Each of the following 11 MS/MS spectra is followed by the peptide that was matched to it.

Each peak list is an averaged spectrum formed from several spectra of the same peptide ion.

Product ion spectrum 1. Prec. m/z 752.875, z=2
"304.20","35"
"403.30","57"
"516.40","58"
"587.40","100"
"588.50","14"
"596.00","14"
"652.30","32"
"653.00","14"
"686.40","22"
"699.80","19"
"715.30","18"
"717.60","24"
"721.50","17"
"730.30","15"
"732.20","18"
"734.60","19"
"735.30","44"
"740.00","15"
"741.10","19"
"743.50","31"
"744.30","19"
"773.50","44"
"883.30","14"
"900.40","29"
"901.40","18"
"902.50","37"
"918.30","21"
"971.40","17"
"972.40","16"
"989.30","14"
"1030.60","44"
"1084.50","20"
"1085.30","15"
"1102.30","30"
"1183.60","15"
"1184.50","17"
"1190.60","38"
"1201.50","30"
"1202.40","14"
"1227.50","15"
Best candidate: SNLC(cam)QESVALVER
Reliability: 99%
Peak identities: y2 = 304.20 | y3 = 403.30 | y4 = 516.40 | y5 = 587.40 | y5 isotope = 588.50 | y10++ = 596.00 | y11++ = 652.30 | y6 = 686.40 | b6-NH3 = 715.30 | b6 = 732.20 | parent-H2O++ = 743.50 | y7 = 773.50 | b8-H2O = 900.40 | y8 = 902.50 | b8 = 918.30 | b9-H2O = 971.40 | y9 = 1030.60 | b10-H2O = 1084.50 | b10-H2O isotope = 1085.30 | b11-H2O = 1183.60 | b11-NH3 = 1184.50 | y10 = 1190.60 | b11 = 1201.50 | b11 isotope = 1202.40

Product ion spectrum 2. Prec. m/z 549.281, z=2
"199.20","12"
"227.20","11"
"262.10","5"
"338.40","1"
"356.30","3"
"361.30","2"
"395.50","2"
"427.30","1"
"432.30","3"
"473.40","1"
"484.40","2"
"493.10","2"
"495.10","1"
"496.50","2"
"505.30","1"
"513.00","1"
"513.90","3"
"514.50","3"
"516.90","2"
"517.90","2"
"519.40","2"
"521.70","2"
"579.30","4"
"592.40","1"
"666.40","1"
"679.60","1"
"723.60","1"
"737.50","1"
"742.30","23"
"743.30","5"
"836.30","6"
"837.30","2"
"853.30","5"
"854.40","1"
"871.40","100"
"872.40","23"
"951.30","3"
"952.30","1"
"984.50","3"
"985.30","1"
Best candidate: LIEYM(ox)AVDK
Reliability: 99%
Peak identities: a2 = 199.20 | b2 = 227.20 | y2 = 262.10 | b3 = 356.30 | y4 = 432.30 | y8++ = 493.10 | y5 = 579.30 | y6 = 742.30 | y6 isotope = 743.30 | b7 = 836.30 | b7 isotope = 837.30 | y7-H2O = 853.30 | y7 = 871.40 | y7 isotope = 872.40 | b8 = 951.30 | b8 isotope = 952.30 | y8 = 984.50

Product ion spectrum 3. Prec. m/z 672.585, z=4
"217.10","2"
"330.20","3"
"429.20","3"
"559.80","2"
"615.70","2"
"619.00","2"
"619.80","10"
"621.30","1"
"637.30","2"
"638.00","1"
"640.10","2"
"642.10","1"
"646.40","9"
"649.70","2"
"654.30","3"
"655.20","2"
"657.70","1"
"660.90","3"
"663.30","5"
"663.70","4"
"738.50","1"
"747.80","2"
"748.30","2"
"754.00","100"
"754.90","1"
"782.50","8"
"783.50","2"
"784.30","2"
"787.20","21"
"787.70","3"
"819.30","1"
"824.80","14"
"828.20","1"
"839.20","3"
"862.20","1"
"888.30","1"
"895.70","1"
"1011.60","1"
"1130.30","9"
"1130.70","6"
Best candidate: SELVPNEELLGEEYSHIYHTISK
Reliability: 90%
Peak identities: b2 = 217.10 | b4 = 429.20 | y6 = 748.30 | y12++ = 754.00 | y13++ = 782.50 | y20+++ = 787.20 | y21+++ = 824.80 | y14++ = 839.20 | y19++ = 1130.30

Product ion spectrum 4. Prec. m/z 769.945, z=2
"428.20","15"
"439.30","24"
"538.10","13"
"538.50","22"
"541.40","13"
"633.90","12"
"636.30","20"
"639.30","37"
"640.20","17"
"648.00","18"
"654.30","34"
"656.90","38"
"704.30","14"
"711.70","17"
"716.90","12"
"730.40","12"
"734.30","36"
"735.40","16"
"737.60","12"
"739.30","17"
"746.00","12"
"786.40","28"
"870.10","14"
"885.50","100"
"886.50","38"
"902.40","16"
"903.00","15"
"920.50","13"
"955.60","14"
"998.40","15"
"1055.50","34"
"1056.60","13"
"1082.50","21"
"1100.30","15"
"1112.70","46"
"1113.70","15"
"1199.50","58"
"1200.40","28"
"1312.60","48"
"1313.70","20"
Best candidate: LILSGGIVFTVYEK
Reliability: 99%
Peak identities: y3 = 439.30 | y4 = 538.50 | b6 = 541.40 | b7-H2O = 636.30 | y5 = 639.30 | y5 isotope = 640.20 | y12-H2O++ = 648.00 | b7 = 654.30 | y12++ = 656.90 | y6 = 786.40 | y7 = 885.50 | y7 isotope = 886.50 | y8 = 998.40 | y9 = 1055.50 | y9 isotope = 1056.60 | b11-H2O = 1082.50 | y10 = 1112.70 | y10 isotope = 1113.70 | y11 = 1199.50 | y11 isotope = 1200.40 | y12 = 1312.60 | y12 isotope = 1313.70

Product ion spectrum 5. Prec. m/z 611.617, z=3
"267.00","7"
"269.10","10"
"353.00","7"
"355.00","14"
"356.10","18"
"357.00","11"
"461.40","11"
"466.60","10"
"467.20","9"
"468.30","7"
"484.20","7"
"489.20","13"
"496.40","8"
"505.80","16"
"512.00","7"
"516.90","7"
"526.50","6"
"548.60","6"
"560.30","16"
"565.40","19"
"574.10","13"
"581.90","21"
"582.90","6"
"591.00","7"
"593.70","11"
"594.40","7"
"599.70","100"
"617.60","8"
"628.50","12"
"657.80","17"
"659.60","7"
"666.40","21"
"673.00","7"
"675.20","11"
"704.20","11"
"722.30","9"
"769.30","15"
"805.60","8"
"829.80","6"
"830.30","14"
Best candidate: QLNQPSDSSATSGADQAR
Reliability: 90%
Peak identities: b3 = 356.10 | b4-NH3 = 467.20 | b4 = 484.20 | y4 = 489.20 | b10-H2O++ = 505.80 | y11-H2O++ = 516.90 | y5 = 560.30 | b11++ = 565.40 | b12-H2O++ = 599.70 | b13-H2O++ = 628.50 | y14-H2O++ = 666.40 | b14++ = 673.00 | y14++ = 675.20 | y7 = 704.20 | b17++ = 830.30

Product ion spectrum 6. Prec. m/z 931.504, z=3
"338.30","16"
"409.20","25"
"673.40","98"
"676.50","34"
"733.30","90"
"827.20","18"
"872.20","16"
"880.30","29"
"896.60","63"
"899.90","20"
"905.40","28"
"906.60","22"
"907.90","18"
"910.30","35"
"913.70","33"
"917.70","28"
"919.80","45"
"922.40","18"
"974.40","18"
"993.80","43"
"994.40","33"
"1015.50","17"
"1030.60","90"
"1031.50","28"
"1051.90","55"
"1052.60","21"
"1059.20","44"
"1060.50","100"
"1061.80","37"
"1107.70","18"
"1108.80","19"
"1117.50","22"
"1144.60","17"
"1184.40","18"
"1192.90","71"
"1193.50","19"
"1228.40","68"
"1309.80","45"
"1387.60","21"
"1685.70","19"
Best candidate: LFDIAIPSNLSQSLSVLNFGPGLAYR
Reliability: 90%
Peak identities: y2 = 338.30 | y3 = 409.20 | b6 = 673.40 | y6 = 676.50 | y7 = 733.30 | y8 = 880.30 | b17++ = 899.90 | y9 = 994.40 | b19++ = 1030.60 | b20++ = 1059.20 | y20++ = 1060.50 | b21++ or y10 = 1107.70 | y21++ = 1117.50 | b23++ = 1192.90 | b24++ = 1228.40 | b25++ = 1309.80 | b16 = 1685.70

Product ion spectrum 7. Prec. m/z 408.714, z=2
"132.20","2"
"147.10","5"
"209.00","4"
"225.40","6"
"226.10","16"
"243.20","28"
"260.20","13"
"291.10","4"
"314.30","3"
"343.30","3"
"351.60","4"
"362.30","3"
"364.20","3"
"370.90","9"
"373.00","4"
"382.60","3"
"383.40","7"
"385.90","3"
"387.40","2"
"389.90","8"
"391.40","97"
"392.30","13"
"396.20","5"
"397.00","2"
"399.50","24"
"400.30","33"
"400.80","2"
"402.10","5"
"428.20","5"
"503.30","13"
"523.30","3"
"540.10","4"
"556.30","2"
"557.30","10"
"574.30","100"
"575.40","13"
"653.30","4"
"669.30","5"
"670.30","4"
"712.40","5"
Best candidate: NQANELK
Reliability: 99%
Peak identities: y1 = 147.10 | b2-NH3 = 226.10 | b2 or y2-NH3 = 243.20 | y2 = 260.20 | b3 = 314.30 | parent-H2O++ = 399.50 | b4 = 428.20 | y4 = 503.30 | y5-H2O = 556.30 | b5 or y5-NH3 = 557.30 | y5 = 574.30 | y5 isotope = 575.40 | b6-NH3 = 653.30 | b6 = 670.30

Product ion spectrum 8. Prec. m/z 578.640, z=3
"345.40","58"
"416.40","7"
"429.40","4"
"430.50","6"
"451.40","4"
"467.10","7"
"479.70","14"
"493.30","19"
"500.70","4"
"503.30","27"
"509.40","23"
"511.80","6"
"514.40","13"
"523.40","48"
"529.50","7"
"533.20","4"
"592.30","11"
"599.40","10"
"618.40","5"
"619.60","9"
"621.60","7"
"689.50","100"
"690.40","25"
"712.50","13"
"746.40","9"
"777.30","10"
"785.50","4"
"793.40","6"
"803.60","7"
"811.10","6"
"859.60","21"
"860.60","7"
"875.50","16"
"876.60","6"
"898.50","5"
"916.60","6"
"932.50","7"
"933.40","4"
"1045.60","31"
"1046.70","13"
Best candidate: ISRLELFGEPVGDSSK
Reliability: 99%
Peak identities: y7++ = 345.40 | y9-H2O++ = 429.40 | b7++ = 430.50 | y5 = 493.30 | y10++ = 511.80 | b9-H2O++ = 514.40 | b9++ = 523.40 | y6 = 592.30 | b5 = 599.40 | b11++ = 621.60 | y7 or y13++ = 689.50 | b6 = 712.50 | b15-H2O++ = 785.50 | y15++ = 811.10 | b7 = 859.60 | b7 isotope = 860.60 | y9 = 875.50 | y9 isotope = 876.60 | b8-H2O = 898.50 | b8 = 916.60 | b9 = 1045.60 | b9 isotope = 1046.70

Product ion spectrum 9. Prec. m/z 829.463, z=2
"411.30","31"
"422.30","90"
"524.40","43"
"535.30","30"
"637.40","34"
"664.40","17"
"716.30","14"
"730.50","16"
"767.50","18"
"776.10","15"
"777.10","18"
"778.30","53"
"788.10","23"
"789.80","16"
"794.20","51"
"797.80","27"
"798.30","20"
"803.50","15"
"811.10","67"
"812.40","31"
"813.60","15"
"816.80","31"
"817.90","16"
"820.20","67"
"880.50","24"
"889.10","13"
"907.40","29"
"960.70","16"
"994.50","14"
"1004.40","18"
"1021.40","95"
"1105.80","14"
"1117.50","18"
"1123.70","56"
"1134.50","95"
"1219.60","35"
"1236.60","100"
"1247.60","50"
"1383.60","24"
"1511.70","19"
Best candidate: ILAIIINENEIM(ox)QK
Reliability: 99%
Peak identities: b4 = 411.30 | y3 = 422.30 | b5 = 524.40 | y4 = 535.30 | b6 = 637.40 | y5 = 664.40 | y12++ = 716.30 | y6 = 778.30 | parent-H2O++ = 820.20 | b8 = 880.50 | y7 = 907.40 | b9 = 994.50 | y8-NH3 = 1004.40 | y8 = 1021.40 | y9-NH3 = 1117.50 | b10 = 1123.70 | y9 = 1134.50 | b11 = 1236.60 | y10 = 1247.60 | b12 = 1383.60 | b13 = 1511.70

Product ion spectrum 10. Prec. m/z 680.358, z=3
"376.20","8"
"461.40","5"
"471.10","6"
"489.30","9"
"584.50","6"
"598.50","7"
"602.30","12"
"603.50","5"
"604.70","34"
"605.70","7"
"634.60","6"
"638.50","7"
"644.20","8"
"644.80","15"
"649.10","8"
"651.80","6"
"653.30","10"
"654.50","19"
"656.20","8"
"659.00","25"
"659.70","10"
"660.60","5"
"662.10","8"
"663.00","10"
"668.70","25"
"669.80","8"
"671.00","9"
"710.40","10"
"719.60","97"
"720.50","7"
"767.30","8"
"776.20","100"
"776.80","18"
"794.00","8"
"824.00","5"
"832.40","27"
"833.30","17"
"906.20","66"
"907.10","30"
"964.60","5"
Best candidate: LDFLITQTELYSHFVGR
Reliability: 90%
Peak identities: b3 = 376.20 | b4 = 489.30 | b5-H2O = 584.50 | b5 = 602.30 | y10++ or y15+++ = 604.70 | y11++ = 668.70 | y12-H2O++ = 710.40 | y12++ = 719.60 | y13++ = 776.20 | y14++ = 832.40 | y15++ = 906.20

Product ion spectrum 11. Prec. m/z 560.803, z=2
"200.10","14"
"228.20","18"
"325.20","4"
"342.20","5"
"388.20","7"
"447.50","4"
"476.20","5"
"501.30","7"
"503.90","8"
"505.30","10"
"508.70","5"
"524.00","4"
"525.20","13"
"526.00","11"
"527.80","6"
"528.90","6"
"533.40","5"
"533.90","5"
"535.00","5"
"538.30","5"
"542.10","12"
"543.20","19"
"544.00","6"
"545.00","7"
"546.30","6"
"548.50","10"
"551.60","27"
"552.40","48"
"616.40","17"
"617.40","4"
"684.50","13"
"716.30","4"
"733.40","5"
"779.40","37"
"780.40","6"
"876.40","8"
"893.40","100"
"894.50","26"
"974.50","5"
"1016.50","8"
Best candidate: NLNYDIQIK
Reliability: 99%
Peak identities: a2 = 200.10 | b2 = 228.20 | b3-NH3 = 325.20 | b3 = 342.20 | y3 = 388.20 | y4 = 501.30 | y8++ = 503.90 | b4 = 505.30 | parent-H2O++ = 551.60 | y5 = 616.40 | y5 isotope = 617.40 | b6-NH3 = 716.30 | b6 = 733.40 | y6 = 779.40 | y6 isotope = 780.40 | y7-NH3 = 876.40 | y7 = 893.40 | y7 isotope = 894.50 | b8 = 974.50

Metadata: The sample comes from Schizosaccharomyces pombe. Fragmentation method: CID. The fragment scans are low resolution (about ±0.5 m/z).